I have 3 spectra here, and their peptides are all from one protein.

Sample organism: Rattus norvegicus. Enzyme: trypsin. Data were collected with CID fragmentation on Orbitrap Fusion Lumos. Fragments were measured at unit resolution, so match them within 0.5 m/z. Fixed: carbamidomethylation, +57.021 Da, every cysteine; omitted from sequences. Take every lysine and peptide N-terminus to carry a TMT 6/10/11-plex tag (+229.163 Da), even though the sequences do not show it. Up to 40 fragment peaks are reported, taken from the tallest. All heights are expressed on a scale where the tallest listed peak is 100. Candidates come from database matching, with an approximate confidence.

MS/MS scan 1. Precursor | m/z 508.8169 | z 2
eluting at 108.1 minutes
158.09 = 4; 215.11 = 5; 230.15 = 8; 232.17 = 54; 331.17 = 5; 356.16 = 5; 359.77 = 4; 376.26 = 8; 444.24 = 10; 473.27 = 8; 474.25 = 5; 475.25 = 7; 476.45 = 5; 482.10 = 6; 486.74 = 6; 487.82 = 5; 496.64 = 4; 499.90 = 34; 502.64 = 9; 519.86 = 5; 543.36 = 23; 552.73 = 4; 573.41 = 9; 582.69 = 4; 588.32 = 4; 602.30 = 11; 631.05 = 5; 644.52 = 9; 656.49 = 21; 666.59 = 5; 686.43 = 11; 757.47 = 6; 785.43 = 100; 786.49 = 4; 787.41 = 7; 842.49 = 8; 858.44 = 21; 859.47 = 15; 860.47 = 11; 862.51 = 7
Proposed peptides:
1. TLVIEGR (confidence 0.99)
Marked peaks:
y1-NH3	158.09
y2-NH3	215.11
y2	232.17
b1	331.17
b2	444.24
parent-H2O++	499.90
b3	543.36
y5	573.41
b4	656.49
y6	686.43
a5	757.47
b5	785.43
b5 M+1	786.49
b6	842.49

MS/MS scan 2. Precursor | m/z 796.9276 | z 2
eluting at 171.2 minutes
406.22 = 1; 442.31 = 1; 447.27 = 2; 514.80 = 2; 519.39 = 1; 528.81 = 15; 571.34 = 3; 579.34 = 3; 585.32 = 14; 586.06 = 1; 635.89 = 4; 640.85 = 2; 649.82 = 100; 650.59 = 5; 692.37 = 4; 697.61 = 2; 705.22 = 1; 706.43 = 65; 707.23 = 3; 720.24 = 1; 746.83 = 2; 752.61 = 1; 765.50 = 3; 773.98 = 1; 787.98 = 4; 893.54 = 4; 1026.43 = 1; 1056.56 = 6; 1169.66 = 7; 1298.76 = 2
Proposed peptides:
1. VLHGEQYLELY (confidence 0.99)
Marked peaks:
y3-H2O	406.22
b2	442.31
b6++	447.27
b7++	528.81
b3	579.34
b8++	585.32
b9++	649.82
b10++	706.43
b5	765.50
parent-H2O++	787.98
b6	893.54
b7	1056.56
b8	1169.66
b9	1298.76

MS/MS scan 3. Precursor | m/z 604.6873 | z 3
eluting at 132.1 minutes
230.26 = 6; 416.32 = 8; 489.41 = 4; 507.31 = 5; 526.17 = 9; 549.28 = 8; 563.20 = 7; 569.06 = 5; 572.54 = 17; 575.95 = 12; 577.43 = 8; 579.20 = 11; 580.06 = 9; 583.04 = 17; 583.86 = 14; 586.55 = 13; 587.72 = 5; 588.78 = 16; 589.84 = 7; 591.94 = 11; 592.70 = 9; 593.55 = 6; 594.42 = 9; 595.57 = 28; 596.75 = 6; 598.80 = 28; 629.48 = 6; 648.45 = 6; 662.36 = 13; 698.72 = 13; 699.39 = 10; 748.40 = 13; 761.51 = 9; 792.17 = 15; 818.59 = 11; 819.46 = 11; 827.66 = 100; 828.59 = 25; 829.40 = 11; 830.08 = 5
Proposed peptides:
1. SVFVVGSGGFGGKR (confidence 0.99)
Marked peaks:
b2	416.32
b3	563.20
y10++	575.95
parent-H2O+++	598.80
y4-NH3	629.48
b4	662.36
y12++	699.39
y13++	748.40
b5	761.51
b6	818.59

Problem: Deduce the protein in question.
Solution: Peroxisomal multifunctional enzyme type 2 (Hsd17b4, P97852).

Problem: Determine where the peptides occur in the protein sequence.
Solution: TLVIEGR (177-183), VLHGEQYLELY (403-413), SVFVVGSGGFGGKR (459-472).

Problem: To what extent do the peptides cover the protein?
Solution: Covered residues: 32/735 (4%).